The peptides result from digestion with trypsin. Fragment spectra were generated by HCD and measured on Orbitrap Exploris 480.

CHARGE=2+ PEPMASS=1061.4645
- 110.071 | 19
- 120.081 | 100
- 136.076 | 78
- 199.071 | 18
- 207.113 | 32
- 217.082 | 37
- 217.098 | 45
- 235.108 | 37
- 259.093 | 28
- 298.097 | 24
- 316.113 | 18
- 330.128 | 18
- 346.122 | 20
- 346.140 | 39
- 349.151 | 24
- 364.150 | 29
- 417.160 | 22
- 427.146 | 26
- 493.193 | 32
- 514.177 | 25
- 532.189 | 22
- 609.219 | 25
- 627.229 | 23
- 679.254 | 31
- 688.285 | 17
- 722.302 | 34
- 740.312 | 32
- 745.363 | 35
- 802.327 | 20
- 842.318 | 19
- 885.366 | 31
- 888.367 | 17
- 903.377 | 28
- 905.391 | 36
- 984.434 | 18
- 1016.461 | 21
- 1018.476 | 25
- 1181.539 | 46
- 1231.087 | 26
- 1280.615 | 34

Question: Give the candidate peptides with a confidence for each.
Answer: FSEEADYVYIC[Carbamidomethyl]HNNTIF
Reliability: 0.99

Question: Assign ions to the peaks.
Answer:
y6: 745.36
y7 +C[Carbamidomethyl]: 905.39
y8 +I: 1018.48
y9 +Y: 1181.54
y10 +V: 1280.62
b2 +FS: 235.11
b3 +E: 364.15
b4 +E: 493.19
b6 +AD: 679.25
b7 +Y: 842.32
y7-17: 888.37
b2-18: 217.10
b3-18: 346.14
a2: 207.11
int(SE-18): 199.07
int(SE): 217.08
int(EE): 259.09
int(C[Carbamidomethyl]H): 298.10
int(EAD): 316.11
int(EEA): 330.13
int(SEE): 346.12
int(SEEA): 417.16
imm H: 110.07
imm F: 120.08
imm Y: 136.08